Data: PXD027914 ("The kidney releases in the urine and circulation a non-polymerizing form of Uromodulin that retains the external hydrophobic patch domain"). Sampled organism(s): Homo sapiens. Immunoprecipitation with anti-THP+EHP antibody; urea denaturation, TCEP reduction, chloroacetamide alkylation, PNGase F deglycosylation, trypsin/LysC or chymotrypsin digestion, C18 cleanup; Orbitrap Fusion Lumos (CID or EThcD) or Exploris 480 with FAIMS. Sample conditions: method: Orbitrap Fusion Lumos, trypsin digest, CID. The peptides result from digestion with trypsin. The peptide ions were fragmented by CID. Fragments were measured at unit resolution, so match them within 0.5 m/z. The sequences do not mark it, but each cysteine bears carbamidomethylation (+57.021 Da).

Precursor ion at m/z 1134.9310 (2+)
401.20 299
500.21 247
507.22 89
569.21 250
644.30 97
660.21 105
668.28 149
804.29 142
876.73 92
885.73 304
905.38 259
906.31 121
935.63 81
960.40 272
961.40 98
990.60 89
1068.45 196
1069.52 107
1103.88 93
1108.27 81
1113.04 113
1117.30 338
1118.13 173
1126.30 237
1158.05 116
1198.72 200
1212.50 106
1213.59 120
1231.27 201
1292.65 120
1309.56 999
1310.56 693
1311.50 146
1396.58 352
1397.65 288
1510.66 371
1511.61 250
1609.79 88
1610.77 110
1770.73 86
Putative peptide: CEQ[Ammonia-loss]VCVNSPGSYTCHCDGR
Chance of being right: 75%
Could also be: something unlisted, probability 25%
Measured neutral mass: 2267.847 Da
Assigned peaks:
mz,ion
401.20,b3
500.21,b4
507.22,y4
569.21,y9-H2O²⁺
644.30,y5
660.21,b5
804.29,y6
885.73,y15²⁺
905.38,y7
906.31,y7 iso1
960.40,b8
961.40,b8 iso1
990.60,y17²⁺
1068.45,y8
1069.52,y8 iso1
1126.30,parent-H2O²⁺
1212.50,y10
1309.56,y11
1310.56,y11 iso1
1396.58,y12
1397.65,y12 iso1
1510.66,y13
1511.61,y13 iso1
1609.79,y14
1610.77,y14 iso1